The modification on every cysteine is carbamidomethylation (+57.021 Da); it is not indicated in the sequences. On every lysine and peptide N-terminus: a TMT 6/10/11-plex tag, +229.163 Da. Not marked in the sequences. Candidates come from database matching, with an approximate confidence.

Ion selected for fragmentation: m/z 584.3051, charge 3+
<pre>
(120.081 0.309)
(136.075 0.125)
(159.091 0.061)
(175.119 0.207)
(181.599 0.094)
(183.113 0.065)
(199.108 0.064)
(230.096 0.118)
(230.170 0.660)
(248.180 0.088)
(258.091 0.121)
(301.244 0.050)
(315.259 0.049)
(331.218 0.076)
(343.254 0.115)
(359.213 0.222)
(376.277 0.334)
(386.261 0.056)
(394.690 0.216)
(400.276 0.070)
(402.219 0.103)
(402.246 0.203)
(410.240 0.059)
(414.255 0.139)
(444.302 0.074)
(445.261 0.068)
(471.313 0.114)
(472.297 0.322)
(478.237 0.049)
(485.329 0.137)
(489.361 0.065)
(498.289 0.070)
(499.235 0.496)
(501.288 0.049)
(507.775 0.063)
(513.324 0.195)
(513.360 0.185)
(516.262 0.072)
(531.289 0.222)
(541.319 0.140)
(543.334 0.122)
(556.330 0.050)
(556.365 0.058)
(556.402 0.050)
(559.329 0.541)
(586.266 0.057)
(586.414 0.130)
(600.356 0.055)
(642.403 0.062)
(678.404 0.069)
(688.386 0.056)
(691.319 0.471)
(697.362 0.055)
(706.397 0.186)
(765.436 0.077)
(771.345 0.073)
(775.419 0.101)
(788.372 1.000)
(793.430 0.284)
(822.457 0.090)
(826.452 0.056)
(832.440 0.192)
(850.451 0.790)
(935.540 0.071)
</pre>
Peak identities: {"175.119": "y1", "402.246": "y4", "531.289": "y5", "691.319": "y6", "788.372": "y7", "394.690": "y7(2+)", "359.213": "b1", "472.297": "b2", "559.329": "b3", "706.397": "b4", "793.430": "b5", "850.451": "b6", "771.345": "y7-17", "541.319": "b3-18", "688.386": "b4-18", "775.419": "b5-18", "832.440": "b6-18", "331.218": "a1", "444.302": "a2", "678.404": "a4", "765.436": "a5", "822.457": "a6", "230.096": "PC-28 internal", "258.091": "PC internal", "120.081": "immonium F", "230.170": "intact tag"}
Candidate: ELSFSGIPCEGGLR
Confidence in the match: 0.99
Alternatives: nothing close
Mods: only the fixed ones
Molecular formula: C73[13C]4H124N19[15N]O24S
Theoretical neutral mass: 1749.8923 Da
Intensity explained: 64%
Cleavages seen: 11 of 13
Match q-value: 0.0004
Observed mass: 1749.893 Da

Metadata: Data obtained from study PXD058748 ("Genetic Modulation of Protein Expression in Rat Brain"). Taxon: Rattus norvegicus. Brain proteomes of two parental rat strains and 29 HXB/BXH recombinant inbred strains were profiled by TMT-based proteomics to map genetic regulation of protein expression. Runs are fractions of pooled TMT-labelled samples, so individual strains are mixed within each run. Experimental condition: material: whole brain. The protease here was trypsin. The measurements used Orbitrap Fusion as the mass spectrometer and HCD for fragmentation.